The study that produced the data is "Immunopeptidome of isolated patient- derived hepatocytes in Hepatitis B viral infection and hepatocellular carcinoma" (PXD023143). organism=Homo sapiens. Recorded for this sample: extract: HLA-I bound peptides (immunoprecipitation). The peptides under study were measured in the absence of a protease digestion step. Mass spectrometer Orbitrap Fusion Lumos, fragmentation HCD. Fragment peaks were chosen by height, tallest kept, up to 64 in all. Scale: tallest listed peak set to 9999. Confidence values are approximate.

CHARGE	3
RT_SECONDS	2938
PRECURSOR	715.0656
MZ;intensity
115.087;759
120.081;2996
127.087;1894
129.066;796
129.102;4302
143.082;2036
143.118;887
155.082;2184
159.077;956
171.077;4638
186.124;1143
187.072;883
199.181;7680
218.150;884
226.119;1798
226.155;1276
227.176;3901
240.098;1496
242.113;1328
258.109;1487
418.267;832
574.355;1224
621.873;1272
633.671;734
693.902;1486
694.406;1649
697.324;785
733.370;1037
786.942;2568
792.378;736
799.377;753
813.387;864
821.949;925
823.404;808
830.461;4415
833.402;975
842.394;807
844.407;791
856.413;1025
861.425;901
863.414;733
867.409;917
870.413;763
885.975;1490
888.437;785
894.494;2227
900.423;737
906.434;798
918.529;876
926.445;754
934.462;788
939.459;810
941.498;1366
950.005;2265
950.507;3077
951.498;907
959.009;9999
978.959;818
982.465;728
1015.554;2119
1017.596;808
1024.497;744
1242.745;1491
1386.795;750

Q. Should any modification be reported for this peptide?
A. Modifications to report: none.

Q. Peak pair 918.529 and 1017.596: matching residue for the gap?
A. Taking the difference yields 99.067, in agreement with valine (V), residue mass 99.068.

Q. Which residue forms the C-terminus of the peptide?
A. Lysine, symbol K.

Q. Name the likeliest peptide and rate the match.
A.
* IIEQSWGSPKVTKDGVTVAK: 99%

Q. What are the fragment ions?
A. 218.15 is y2, 418.27 is y4, 574.36 is y6, 918.53 is y9, 1017.60 is y10, 1242.75 is y12, 621.87 is y12 2+, 1386.80 is y14, 693.90 is y14 2+, 786.94 is y15 2+, 830.46 is y16 2+, 894.49 is y17 2+, 959.01 is y18 2+, 1015.55 is y19 2+, 227.18 is b2, 129.10 is y1-H2O, 821.95 is y16-NH3 2+, 885.98 is y17-NH3 2+, 950.01 is y18-H2O 2+, 199.18 is a2, 226.16 is PK internal, 240.10 is EQ-H2O internal, 242.11 is GSP internal, 258.11 is EQ internal, 694.41 is y14 2+ isotope, 950.51 is y18-H2O 2+ isotope

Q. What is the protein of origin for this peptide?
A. 60 kDa heat shock protein, mitochondrial (HSPD1, P10809), residues 63 to 82.

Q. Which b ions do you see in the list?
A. b2.

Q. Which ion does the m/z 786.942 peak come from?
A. For m/z 786.942, the assignment is y15 2+: the last 15 residues (WGSPKVTKDGVTVAK), charge 2+.